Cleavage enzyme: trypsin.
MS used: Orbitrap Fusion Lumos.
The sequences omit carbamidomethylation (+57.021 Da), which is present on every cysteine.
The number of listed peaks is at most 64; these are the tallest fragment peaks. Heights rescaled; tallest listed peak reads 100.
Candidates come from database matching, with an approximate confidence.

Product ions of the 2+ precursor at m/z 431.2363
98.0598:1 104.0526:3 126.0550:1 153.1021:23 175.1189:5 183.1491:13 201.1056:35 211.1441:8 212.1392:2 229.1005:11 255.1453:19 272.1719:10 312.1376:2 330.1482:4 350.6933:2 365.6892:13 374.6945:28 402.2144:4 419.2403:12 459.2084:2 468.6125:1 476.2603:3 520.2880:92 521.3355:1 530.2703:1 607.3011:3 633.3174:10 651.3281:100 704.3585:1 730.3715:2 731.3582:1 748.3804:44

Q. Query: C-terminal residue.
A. It is arginine (R).

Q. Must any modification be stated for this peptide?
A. No, none.

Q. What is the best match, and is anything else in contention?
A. LPMTFPR
Assignment confidence: 0.99
Alternative assignments: none

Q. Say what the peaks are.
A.
651.33  y5
520.29  y4
748.38  y6
201.11  internal-PM-CO
374.69  y6 2+
255.15  y2-NH3
365.69  y6-H2O 2+
183.15  a2
419.24  y3
229.10  internal-PM
272.17  y2
633.32  y5-H2O
211.14  b2
175.12  y1
330.15  internal-PMT
402.21  y3-NH3
104.05  immonium M
730.37  y6-H2O
312.14  internal-PMT-H2O
731.36  y6-NH3

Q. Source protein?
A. Periplasmic beta-glucosidase (Fjoh_1567, A5FJM5), residues 570 to 576.

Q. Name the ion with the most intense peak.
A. Peak m/z 651.3281 -> y5: the last 5 residues (MTFPR), charge 1+.

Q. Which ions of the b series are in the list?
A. b2.